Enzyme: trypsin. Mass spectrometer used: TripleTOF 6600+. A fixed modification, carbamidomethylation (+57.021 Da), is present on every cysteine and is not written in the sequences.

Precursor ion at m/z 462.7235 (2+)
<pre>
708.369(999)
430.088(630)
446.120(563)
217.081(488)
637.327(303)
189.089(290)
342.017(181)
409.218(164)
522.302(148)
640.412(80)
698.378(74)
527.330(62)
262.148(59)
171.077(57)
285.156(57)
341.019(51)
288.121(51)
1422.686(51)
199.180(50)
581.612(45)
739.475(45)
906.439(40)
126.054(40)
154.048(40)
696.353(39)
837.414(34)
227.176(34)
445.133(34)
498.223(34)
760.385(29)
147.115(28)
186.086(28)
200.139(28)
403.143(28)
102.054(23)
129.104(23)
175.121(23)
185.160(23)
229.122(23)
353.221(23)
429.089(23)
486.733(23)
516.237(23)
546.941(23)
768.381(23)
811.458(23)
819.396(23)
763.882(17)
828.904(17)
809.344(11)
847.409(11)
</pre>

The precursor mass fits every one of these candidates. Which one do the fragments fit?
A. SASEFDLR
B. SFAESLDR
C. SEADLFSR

Option C. Ion types: b and y; matched: 2 for A, 2 for B and 11 for C.

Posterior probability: 0.99
Peak annotations: 708.369 (y6), 217.081 (b2), 637.327 (y5), 189.089 (a2), 409.218 (y3), 522.302 (y4), 262.148 (y2), 288.121 (b3), 837.414 (y7), 498.223 (b5-H2O), 403.143 (b4), 102.054 (immonium E), 175.121 (y1), 516.237 (b5), 819.396 (y7-H2O)